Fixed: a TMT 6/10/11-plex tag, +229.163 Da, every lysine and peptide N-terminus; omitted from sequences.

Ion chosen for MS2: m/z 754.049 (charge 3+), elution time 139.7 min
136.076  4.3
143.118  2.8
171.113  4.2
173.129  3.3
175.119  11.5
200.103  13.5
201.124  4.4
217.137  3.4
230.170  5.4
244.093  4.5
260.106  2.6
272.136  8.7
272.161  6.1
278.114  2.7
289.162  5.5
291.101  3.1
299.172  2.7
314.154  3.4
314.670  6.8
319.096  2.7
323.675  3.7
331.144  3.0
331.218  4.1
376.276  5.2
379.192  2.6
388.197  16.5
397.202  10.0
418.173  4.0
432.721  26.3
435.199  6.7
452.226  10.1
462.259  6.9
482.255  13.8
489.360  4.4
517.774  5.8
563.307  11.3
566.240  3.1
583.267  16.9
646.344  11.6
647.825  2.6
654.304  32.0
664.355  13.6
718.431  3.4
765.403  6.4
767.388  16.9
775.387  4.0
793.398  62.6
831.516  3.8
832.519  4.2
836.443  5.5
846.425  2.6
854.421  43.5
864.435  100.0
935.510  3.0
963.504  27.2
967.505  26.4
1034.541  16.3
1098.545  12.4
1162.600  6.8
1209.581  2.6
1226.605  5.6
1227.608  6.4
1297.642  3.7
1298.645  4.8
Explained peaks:
136.076,imm. Y
143.118,AV-28 internal
171.113,AV internal
173.129,LS-28 internal
175.119,y1
200.103,AQ internal
201.124,LS internal
230.170,intact tag
260.106,QM internal
272.136,y2-17
272.161,SIA internal
278.114,YN internal
289.162,y2
299.172,VAQ internal
331.144,AQM internal
331.218,b1
435.199,y3-17
452.226,y3
462.259,b2
563.307,b3
566.240,y4-17
583.267,y4
646.344,b4-18
654.304,y5
664.355,b4
765.403,a5
767.388,y6
775.387,b5-18
793.398,b5
836.443,a6
846.425,b6-18
854.421,y7
864.435,b6
935.510,a7
963.504,b7
967.505,y8
1034.541,b8
1098.545,y9
1162.600,b9
1209.581,y10-17
1226.605,y10
1227.608,y10 M+1
1297.642,y11
1298.645,y11 M+1
Sequence: TMTTEAVAQMLSIAMYNR
Certainty: 0.99
Could also be: -
Mods: only the fixed ones | Molecular formula: C93[13C]4H163N24[15N]O30S3 | Theoretical neutral mass: 2259.1264 Da | Bond coverage: 17 of 17 | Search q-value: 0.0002 | Taxon: Drosophila melanogaster | Order not fixed by the main ion series: none

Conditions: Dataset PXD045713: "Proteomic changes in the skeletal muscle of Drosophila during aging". In terms of species, the sample is from Drosophila melanogaster. Conditions of this sample: run type: fraction series; strain: w1118; material: thorax (skeletal muscle), male; mixed conditions: age 1 week and 8 weeks; fraction: 15. The proteins had been digested by trypsin. Instrument: Orbitrap Fusion; fragmentation: HCD.